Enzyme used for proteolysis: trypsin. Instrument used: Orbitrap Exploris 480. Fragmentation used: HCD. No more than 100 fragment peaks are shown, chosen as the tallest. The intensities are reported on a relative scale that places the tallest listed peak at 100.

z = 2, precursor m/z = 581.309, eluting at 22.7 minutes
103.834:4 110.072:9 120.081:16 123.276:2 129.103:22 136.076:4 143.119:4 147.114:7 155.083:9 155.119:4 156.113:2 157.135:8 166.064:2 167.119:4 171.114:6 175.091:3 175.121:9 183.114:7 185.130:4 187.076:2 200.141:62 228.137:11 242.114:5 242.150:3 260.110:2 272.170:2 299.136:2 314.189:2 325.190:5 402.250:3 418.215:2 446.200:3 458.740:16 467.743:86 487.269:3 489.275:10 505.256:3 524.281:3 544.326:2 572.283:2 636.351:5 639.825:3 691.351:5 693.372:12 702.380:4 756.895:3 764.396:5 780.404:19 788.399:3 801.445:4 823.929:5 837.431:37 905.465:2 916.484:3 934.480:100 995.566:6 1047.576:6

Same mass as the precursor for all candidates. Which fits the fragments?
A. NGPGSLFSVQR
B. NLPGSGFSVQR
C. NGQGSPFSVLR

Result: B, NLPGSGFSVQR.

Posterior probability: 99%
Fragment assignments: imm F at 120.081, int. PG at 155.083, y(1) at 175.121, a(2) at 200.141, b(2) at 228.137, int. PGS at 242.114, int. PGSG at 299.136, b(3) at 325.190, y(3) at 402.250, y(9)-H2O++ at 458.740, y(9)++ at 467.743, y(4) at 489.275, y(10)++ at 524.281, y(5) at 636.351, y(6) at 693.372, y(7) at 780.404, y(8) at 837.431, y(9) at 934.480, y(10) at 1047.576